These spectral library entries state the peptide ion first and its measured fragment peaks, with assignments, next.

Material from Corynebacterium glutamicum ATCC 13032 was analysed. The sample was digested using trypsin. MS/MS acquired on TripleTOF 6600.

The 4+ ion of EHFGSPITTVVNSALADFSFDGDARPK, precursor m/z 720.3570
- 110.072; 20 "immonium H"
- 120.082; 50 "immonium F"
- 157.115; 20
- 173.131; 16
- 185.092; 30 "int. SP"
- 185.133; 20
- 202.085; 25 "int. NS"
- 211.119; 24
- 221.105; 28
- 227.133; 17
- 228.140; 17
- 235.107; 18 "int. FS"
- 244.169; 16 "y2"
- 245.136; 21
- 249.100; 65 "b2-H2O"
- 255.112; 16
- 267.110; 88 "b2"
- 273.124; 18
- 283.142; 26
- 343.212; 30
- 400.219; 23 "int. VVNS"
- 454.279; 21 "y4-NH3"
- 471.303; 100 "y4"
- 522.207; 42
- 530.249; 22
- 540.223; 74 "b5-H2O"
- 558.232; 80 "b5"
- 643.357; 73 "y6"
- 655.286; 25 "b6"
- 739.307; 17
- 758.395; 33
- 768.369; 27 "b7"
- 905.446; 31 "y8"
- 934.451; 21
- 952.453; 18 "b9-H2O"
- 992.491; 47 "y9"
- 1139.546; 40 "y10"
- 1254.594; 34 "y11"
- 1325.623; 50 "y12"
- 1438.708; 24 "y13"
Assignment confidence: almost certain, 99%